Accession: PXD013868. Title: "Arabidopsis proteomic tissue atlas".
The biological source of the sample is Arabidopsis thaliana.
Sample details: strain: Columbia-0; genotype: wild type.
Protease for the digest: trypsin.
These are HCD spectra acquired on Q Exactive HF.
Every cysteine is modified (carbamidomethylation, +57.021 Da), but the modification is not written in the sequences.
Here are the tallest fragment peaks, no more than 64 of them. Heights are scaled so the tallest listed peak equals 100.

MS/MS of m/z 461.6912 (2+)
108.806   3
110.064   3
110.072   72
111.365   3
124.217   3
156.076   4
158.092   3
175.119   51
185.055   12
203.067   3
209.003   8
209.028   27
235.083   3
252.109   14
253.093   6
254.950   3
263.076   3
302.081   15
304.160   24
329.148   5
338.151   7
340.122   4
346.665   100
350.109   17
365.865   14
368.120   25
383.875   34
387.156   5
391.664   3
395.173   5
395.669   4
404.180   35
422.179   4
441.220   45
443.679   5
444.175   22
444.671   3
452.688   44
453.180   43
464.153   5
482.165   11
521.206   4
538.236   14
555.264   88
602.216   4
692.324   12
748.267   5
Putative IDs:
1. DDHNHER: very high
Modified residues: none
Cleavages seen: 6 of 6
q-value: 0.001
Neutral mass: 921.368 Da
Specificity: one end was not made by the enzyme
Explained peaks:
- 110.07: immonium H
- 158.09: y1-NH3
- 175.12: y1
- 203.07: a2
- 252.11: int. HN
- 253.09: int. DH
- 304.16: y2
- 338.15: y5-NH3(2+)
- 340.12: a3
- 346.67: y5(2+)
- 350.11: b3-H2O
- 368.12: b3
- 395.17: y6-H2O(2+)
- 395.67: y6-NH3(2+)
- 404.18: y6(2+)
- 441.22: y3
- 452.69: parent-H2O(2+)
- 453.18: parent-NH3(2+)
- 464.15: b4-H2O
- 482.17: b4
- 538.24: y4-NH3
- 555.26: y4
- 692.32: y5
- 748.27: b6